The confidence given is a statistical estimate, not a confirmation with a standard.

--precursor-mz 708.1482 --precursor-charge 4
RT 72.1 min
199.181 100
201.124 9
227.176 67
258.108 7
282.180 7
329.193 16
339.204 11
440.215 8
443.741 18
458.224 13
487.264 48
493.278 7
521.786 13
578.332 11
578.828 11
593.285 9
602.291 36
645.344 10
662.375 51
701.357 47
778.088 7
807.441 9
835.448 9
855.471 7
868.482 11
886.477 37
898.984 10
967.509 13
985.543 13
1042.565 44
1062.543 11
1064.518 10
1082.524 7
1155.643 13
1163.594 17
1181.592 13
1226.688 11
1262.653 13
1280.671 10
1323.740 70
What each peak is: 329.193: y(3) +PGR; 487.264: y(5) +GT; 602.291: y(6) +D; 701.357: y(7) +V; 886.477: y(8) +K(cam); 443.741: y(8)++; 985.543: y(9) +V; 493.278: y(9)++; 1042.565: y(10) +G; 521.786: y(10)++; 1155.643: y(11) +L; 578.332: y(11)++; 1226.688: y(12) +A; 1323.740: y(13) +P; 662.375: y(13)++; 855.471: y(16)++ +WTV; 898.984: y(17)++ +S; 967.509: y(18)++ +H; 645.344: y(18)+++; 778.088: y(22)+++; 835.448: y(24)+++ +TA; 227.176: b(2) +IL; 199.181: a(2); 201.124: VT internal; 258.108: AAD internal; 282.180: PAL internal; 339.204: PALG internal; 578.828: y(11)++ isotope
Sequence: ILVTAADVIHSWTVPALGVK(cam)VDGTPGR (prob. 90%)
PTMs: carbamidomethylation on K20
Error: +3.1 ppm
Intensity explained: 84%
Backbone bonds with an ion: 16 of 26
Precursor neutral mass: 2828.564 Da
Order not fixed by the main ion series: T4-A5, A6-I9, W12-V14, G23-T24, P25-R27

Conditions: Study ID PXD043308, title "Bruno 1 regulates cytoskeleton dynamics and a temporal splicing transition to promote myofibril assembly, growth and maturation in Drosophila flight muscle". Organism(s): Drosophila melanogaster. Sample details: material: flight muscle. Proteins were digested with trypsin. Tandem mass spectra were obtained on Q Exactive HF by means of HCD fragmentation.